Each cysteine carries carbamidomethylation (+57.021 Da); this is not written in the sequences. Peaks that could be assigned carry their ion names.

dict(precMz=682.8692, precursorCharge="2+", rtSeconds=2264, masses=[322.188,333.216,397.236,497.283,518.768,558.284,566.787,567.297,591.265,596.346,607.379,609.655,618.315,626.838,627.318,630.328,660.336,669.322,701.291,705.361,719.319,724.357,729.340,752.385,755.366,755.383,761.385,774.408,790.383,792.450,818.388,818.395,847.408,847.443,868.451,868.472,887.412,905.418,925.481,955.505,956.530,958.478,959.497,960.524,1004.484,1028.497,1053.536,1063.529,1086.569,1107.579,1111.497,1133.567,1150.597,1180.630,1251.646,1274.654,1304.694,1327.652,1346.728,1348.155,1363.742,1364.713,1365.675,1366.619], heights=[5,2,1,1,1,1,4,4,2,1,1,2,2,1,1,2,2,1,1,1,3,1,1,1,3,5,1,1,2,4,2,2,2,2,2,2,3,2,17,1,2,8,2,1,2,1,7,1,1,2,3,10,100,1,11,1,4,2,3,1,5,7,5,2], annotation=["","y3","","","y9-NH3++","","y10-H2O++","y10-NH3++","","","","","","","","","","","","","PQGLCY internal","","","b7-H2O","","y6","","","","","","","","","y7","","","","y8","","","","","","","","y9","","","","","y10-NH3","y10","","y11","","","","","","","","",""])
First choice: ITPQGLCYVSVK
ID confidence: near certain
Modifications: only the fixed ones
Chemical formula: C61H101N15O18S
Precursor mass error: +5.0 ppm
Matched intensity: 60%
Bond coverage: 7 of 11
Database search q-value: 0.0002
Precursor neutral mass: 1363.724 Da
Residues whose order the peaks leave open: C7-V9, S10-K12

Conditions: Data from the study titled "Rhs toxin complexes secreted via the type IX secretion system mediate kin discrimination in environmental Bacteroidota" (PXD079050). Taxonomy: Chryseobacterium nematophagum. Sample details: material: culture supernatant (secreted proteins); time: overnight culture; extract: TCA precipitation. The protein sample was treated with trypsin for digestion. The spectra were recorded on timsTOF HT.